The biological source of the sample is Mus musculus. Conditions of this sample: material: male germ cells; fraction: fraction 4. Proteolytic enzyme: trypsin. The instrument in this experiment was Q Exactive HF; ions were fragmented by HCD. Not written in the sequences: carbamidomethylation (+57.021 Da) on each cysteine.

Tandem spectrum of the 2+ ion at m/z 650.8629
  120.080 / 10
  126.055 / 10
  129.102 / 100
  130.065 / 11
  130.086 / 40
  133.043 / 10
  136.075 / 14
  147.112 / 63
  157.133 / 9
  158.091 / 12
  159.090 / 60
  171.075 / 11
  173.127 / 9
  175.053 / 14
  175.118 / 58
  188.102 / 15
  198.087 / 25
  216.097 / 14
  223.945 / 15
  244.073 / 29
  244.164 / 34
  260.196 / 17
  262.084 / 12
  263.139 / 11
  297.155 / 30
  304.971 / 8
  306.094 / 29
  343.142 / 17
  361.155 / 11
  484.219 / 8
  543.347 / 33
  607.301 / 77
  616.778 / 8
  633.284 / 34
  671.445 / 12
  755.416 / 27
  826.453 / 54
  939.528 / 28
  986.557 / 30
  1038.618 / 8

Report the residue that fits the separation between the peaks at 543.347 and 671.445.
A gap of 128.098 fits lysine (K), residue mass 128.095.

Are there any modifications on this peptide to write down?
Nope.

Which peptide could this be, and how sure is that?
QSVWEKPSVLK (prob. 99%)

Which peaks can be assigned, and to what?
m/z 129.102: y1-18
m/z 147.112: y1
m/z 159.090: immonium W
m/z 130.086: y1-17
m/z 543.347: y5
m/z 297.155: b3-18
m/z 986.557: y8
m/z 198.087: b2-18
m/z 260.196: y2
m/z 188.102: a2
m/z 216.097: b2
m/z 671.445: y6
m/z 484.219: b4-17